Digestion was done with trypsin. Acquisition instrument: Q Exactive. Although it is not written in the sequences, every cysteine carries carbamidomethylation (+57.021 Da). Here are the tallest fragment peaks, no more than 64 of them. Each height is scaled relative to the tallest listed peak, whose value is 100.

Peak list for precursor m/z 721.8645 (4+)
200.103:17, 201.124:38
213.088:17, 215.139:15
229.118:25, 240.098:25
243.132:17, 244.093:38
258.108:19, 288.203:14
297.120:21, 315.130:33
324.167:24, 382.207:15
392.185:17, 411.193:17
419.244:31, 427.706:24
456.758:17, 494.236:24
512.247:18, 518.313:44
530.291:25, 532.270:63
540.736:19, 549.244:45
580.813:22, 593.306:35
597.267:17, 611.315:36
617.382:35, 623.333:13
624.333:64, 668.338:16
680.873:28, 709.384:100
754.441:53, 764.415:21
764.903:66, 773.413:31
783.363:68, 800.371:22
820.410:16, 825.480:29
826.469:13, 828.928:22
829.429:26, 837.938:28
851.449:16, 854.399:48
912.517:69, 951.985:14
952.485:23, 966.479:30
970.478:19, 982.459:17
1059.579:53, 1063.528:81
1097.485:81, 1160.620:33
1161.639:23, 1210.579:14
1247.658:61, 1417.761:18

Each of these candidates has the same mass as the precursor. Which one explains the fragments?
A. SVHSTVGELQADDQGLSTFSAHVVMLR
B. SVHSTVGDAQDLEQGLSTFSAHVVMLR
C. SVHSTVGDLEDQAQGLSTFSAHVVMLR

B = SVHSTVGDAQDLEQGLSTFSAHVVMLR. Looking at matched b and y ions, we get 23 for A, 33 for B and 25 for C.

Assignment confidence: very strong
Fragment ions: 200.10 -> internal AQ | 201.12 -> internal TV | 215.14 -> internal LE-CO | 229.12 -> internal DL | 240.10 -> internal EQ-H2O | 243.13 -> internal LE | 244.09 -> internal QD | 258.11 -> internal EQ | 288.20 -> y2 | 315.13 -> internal DAQ | 324.17 -> b3 | 392.19 -> b8^2 | 411.19 -> b4 | 419.24 -> y3 | 427.71 -> b9^2 | 456.76 -> y8^2 | 494.24 -> b5-H2O | 512.25 -> b5 | 518.31 -> y4 | 530.29 -> y9^2 | 540.74 -> b11-NH3^2 | 549.24 -> b11^2 | 580.81 -> y10^2 | 593.31 -> b6-H2O | 611.32 -> b6 | 617.38 -> y5 | 624.33 -> y11^2 | 668.34 -> b7 | 680.87 -> y12^2 | 709.38 -> y13^2 | 754.44 -> y6 | 764.42 -> y14-H2O^2 | 764.90 -> y14-NH3^2 | 773.41 -> y14^2 | 783.36 -> b8 | 825.48 -> y7 | 828.93 -> y15-H2O^2 | 829.43 -> y15-NH3^2 | 837.94 -> y15^2 | 854.40 -> b9 | 912.52 -> y8 | 951.99 -> y17^2 | 952.49 -> y17^2+i | 982.46 -> b10 | 1059.58 -> y9 | 1097.49 -> b11 | 1160.62 -> y10 | 1210.58 -> b12 | 1247.66 -> y11 | 1417.76 -> y13
Probable second peptide in the scan: TAEQLAADIGMPDEVETVFK (3+, m/z 722.02): 851.45 -> y7 | 966.48 -> y8 | 970.48 -> b10 | 1063.53 -> y9